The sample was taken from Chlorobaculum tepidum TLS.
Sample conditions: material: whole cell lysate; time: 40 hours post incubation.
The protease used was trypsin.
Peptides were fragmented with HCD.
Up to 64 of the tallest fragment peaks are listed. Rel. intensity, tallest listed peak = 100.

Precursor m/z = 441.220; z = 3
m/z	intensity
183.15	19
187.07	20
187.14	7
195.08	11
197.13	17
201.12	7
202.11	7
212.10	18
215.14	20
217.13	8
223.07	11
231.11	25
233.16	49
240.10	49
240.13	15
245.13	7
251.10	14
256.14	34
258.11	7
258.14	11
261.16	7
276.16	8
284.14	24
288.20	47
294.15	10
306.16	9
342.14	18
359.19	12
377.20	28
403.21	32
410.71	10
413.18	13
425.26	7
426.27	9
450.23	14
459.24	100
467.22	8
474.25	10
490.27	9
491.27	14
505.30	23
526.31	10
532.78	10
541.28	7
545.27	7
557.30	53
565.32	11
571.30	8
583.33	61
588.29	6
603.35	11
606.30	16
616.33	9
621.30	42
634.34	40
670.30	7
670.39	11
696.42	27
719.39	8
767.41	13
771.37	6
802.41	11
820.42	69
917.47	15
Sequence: EQFPWEKTEK
Reliability: 0.99
Other possibilities: none close
Modifications: none
Formula: C61H88N14O19
Matched intensity: 38%
Protein match: S-adenosylmethionine synthase (metK, Q8KEG7)
Position in protein: 385-394
Observed mass: 1320.638 Da
Peak identities: y2 at 276.16 | y3 at 377.20 | y4 at 505.30 | y5 at 634.34 | y6 at 820.42 | y6²⁺ at 410.71 | y7 at 917.47 | y7²⁺ at 459.24 | y8²⁺ at 532.78 | b2 at 258.11 | y2-H2O at 258.14 | y3-H2O at 359.19 | y5-H2O at 616.33 | y6-H2O at 802.41 | y7-H2O²⁺ at 450.23 | y9-NH3²⁺ at 588.29 | b2-H2O at 240.10 | b5-H2O at 670.30 | int(PWE) at 413.18 | int(PWEK) at 541.28 | int(WEKT) at 545.27 | int(PWEKTE) at 771.37